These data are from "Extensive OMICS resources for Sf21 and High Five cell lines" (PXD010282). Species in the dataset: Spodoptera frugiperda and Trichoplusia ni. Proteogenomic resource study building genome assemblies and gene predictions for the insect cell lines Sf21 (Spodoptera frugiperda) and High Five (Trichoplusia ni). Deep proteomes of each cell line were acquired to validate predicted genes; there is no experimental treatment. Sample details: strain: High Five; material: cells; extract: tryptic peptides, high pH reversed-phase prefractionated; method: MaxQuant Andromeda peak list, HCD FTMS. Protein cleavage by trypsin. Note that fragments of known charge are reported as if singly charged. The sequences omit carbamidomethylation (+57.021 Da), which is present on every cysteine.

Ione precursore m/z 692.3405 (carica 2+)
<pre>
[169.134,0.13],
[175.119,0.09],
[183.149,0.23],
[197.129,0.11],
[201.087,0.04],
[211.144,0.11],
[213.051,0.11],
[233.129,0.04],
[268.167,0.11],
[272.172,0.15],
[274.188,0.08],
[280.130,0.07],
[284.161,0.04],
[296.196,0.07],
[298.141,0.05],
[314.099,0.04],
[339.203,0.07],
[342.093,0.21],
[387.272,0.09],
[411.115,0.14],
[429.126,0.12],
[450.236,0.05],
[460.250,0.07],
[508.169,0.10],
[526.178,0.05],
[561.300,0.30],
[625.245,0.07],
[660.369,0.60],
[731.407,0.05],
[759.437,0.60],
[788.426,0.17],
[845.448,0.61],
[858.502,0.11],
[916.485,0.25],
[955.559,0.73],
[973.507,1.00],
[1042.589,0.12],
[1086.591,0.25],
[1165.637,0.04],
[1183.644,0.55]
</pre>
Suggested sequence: DN(-nh3)ESPVVVTGEVR (70%)
Precursor neutral mass: 1382.666 Da
Peak labels:
- 169.134: PV-CO internal
- 175.119: y(1)
- 197.129: PV internal
- 213.051: b(2)
- 274.188: y(2)
- 284.161: SPV internal
- 296.196: PVV internal
- 314.099: a(3)
- 342.093: b(3)
- 411.115: b(4)-H2O
- 429.126: b(4)
- 460.250: y(4)
- 508.169: b(5)-H2O
- 526.178: b(5)
- 561.300: y(5)
- 625.245: b(6)
- 660.369: y(6)
- 759.437: y(7)
- 858.502: y(8)
- 955.559: y(9)
- 1042.589: y(10)